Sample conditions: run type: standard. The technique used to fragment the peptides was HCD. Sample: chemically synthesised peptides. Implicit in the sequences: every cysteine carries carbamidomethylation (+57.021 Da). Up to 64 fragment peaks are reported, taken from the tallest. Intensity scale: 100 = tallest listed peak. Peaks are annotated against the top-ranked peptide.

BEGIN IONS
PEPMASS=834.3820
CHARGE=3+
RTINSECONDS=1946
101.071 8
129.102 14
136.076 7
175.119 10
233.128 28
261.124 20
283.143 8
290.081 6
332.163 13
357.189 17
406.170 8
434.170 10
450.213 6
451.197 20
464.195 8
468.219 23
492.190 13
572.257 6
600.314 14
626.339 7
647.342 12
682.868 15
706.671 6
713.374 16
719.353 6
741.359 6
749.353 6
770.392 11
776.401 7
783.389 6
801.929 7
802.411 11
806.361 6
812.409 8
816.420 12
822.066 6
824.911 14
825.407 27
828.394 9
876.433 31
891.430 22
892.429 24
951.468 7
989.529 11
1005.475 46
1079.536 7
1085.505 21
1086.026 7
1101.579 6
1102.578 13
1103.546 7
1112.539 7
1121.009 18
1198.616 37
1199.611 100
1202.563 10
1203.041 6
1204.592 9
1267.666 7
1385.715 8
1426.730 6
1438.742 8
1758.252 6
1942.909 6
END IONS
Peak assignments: 175.119 (y1 +R), 626.339 (y5), 713.374 (y6 +S), 357.189 (y6^2), 876.433 (y7 +Y), 989.529 (y8 +I), 1204.592 (y10 +SQ), 812.409 (y14^2), 892.429 (y15^2 +C), 1005.475 (y17^2 +PE), 1085.505 (y18^2 +C), 1121.009 (y19^2 +A), 1202.563 (y20^2 +Y), 261.124 (b2 +PY), 332.163 (b3 +A), 492.190 (b4 +C), 233.128 (a2), 464.195 (a4), 828.394 (p-18^3), 101.071 (immonium Q), 136.076 (immonium Y)
Potential peptides:
1) PYACPECGKSFSQIYSLNSHR	confident
Error: -0.9 ppm
Matched intensity: 39%
Precursor neutral mass: 2500.124 Da